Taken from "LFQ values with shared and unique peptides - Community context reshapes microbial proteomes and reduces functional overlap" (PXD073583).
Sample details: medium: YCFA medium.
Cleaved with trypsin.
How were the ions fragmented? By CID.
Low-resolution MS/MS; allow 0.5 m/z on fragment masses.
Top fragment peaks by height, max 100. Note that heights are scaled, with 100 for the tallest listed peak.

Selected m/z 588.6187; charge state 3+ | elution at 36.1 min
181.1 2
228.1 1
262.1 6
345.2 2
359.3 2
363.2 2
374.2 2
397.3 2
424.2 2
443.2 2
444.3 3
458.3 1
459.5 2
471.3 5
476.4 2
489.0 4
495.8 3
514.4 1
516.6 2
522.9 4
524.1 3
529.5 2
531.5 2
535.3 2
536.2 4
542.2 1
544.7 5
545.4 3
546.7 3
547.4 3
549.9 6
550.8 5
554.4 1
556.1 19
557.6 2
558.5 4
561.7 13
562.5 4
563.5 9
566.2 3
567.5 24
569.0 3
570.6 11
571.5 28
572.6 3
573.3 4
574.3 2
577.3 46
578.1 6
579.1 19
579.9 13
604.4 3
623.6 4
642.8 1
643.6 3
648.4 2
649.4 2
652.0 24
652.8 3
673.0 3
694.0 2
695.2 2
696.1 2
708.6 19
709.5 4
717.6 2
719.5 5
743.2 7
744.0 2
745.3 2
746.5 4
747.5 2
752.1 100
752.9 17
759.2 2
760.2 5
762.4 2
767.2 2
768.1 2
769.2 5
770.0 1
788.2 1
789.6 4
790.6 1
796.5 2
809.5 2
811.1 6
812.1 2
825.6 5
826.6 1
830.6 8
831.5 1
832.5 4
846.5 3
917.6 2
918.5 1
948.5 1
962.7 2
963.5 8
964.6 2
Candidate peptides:
* NM[+15.9949]SIEQQAEEVDKVK 99%
Calculated mass: 1762.8407 Da | Precursor mass error: -3.7 ppm | Bond coverage: 5 of 14 | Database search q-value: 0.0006 | Protein match: Inosine-5'-monophosphate dehydrogenase (guaB, A0A1M6F4A8) | Species: Butyrivibrio fibrisolvens | Precursor neutral mass: 1762.834 Da | Stretches of unproven order: N1-M2, E5-A8, E9-D12, K13-K15
Interpreted peaks:
* 262.1 = b2
* 374.2 = y3
* 471.3 = y4-H2O
* 571.5 = y5-NH3
* 572.6 = y5-NH3 13C
* 652.0 = y11++
* 708.6 = y12++
* 752.1 = y13++
* 846.5 = y7